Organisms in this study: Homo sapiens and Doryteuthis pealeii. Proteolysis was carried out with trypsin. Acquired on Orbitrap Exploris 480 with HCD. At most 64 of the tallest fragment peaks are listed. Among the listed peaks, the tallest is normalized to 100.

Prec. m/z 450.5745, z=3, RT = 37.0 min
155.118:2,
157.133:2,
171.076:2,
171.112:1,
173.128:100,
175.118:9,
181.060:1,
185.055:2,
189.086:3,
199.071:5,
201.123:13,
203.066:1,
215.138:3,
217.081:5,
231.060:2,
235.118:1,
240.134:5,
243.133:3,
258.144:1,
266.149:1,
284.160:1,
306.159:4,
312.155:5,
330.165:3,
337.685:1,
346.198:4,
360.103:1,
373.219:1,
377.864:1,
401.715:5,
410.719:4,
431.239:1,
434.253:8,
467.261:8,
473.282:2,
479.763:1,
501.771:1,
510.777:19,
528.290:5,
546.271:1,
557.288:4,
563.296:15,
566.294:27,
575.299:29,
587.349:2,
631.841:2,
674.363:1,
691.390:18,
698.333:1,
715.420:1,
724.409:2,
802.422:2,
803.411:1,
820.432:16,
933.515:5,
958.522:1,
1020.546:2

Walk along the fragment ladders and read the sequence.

The neutral mass is 1348.702 Da for the 3+ precursor at m/z 450.5745.

From a start of water plus a proton (19.018), the y ions read from the C-terminal end:
y1 175.118: +156.100 = R
y2 306.159: +131.041 = M
y3 434.253: +128.094 = K
y4 563.296: +129.043 = E
y5 691.390: +128.094 = K
y6 820.432: +129.042 = E
y7 933.515: +113.083 = L/I
y8 1020.546: +87.031 = S
Intact peptide (MH+) less the final y ion: 329.16 = an unresolved gap

Beginning at a proton (1.007), read the b ions from the N-terminus:
b2 201.123: +200.116 = a gap consistent with L/I + S, or T + V
b3 330.165: +129.042 = E

These steps get as far as {200.116}ESLEKEKMR, leaving the gaps open. Each L may be isoleucine.

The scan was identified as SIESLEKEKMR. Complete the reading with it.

200.116 = SI (calculated 200.116)
The peptide's calculated mass is 1348.702 Da.

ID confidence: 99%
Peaks accounted for:
173.13 → a2+
175.12 → y1+
189.09 → internal ES-CO
199.07 → internal ES-H2O
201.12 → b2+
215.14 → internal IE-CO
217.08 → internal ES
240.13 → internal EK-H2O
243.13 → internal IE
258.14 → internal EK
306.16 → y2+
312.16 → b3-H2O+
330.17 → b3+
337.69 → y5-NH3++
346.20 → y5++
401.72 → y6-H2O++
410.72 → y6++
434.25 → y3+
467.26 → y7++
501.77 → y8-H2O++
510.78 → y8++
546.27 → y4-NH3+
563.30 → y4+
566.29 → y9-H2O++
575.30 → y9++
631.84 → y10++
674.36 → y5-NH3+
691.39 → y5+
802.42 → y6-H2O+
803.41 → y6-NH3+
820.43 → y6+
933.52 → y7+
1020.55 → y8+